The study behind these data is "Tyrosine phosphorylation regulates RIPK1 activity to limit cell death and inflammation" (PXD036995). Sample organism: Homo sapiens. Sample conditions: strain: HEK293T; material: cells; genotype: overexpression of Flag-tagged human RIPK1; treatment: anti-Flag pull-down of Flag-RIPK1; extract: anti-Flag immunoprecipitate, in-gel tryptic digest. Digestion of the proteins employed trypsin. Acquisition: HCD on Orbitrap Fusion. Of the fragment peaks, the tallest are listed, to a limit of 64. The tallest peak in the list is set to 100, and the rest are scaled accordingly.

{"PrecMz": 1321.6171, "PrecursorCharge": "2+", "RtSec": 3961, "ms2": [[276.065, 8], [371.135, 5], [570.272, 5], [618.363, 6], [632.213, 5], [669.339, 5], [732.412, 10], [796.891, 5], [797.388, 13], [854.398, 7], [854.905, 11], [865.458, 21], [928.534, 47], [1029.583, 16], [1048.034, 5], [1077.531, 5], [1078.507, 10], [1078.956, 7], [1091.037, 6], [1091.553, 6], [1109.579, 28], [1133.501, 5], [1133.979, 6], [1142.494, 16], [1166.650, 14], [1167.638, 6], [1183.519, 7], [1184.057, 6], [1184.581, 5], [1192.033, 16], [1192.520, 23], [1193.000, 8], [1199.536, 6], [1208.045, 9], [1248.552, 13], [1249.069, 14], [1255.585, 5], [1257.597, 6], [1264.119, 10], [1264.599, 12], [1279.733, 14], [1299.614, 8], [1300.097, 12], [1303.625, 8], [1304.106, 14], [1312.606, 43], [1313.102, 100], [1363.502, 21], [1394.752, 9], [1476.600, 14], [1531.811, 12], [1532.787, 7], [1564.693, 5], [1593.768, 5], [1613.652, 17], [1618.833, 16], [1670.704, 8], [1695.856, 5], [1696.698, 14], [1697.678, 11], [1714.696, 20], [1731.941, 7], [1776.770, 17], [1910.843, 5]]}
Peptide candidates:
* DC(cam)WSTC(cam)TLSHDIHTPVNMQVLK (0.99)
Modified residues: carbamidomethylation on C2 and carbamidomethylation on C6; Elemental formula: C112H176N32O36S3; Monoisotopic mass: 2641.2087 Da; Precursor mass error: +4.1 ppm; Matched intensity: 61%; Bonds covered: 16 of 21; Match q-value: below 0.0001; Organism: Homo sapiens; Order not fixed by the main ion series: S4-T7, P15-V16, M18-Q19
Peaks accounted for:
| m/z | ion |
|---|---|
| 276.07 | b2 |
| 570.27 | int PVNMQ |
| 618.36 | y5 |
| 632.21 | b5-H2O |
| 669.34 | int PVNMQV |
| 732.41 | y6 |
| 928.53 | y8 |
| 1029.58 | y9 |
| 1091.04 | y19^2+ |
| 1133.50 | b19-H2O^2+ |
| 1133.98 | b19-NH3^2+ |
| 1142.49 | b19^2+ |
| 1166.65 | y10 |
| 1183.52 | b20-NH3^2+ |
| 1192.03 | b20^2+ |
| 1248.55 | b21^2+ |
| 1255.59 | y21-NH3^2+ |
| 1264.12 | y21^2+ |
| 1279.73 | y11 |
| 1312.61 | parent-H2O^2+ |
| 1313.10 | parent-NH3^2+ |
| 1363.50 | b11 |
| 1394.75 | y12 |
| 1476.60 | b12 |
| 1531.81 | y13 |
| 1613.65 | b13 |
| 1618.83 | y14 |
| 1696.70 | b14-H2O |
| 1714.70 | b14 |
| 1731.94 | y15 |
| 1910.84 | b16 |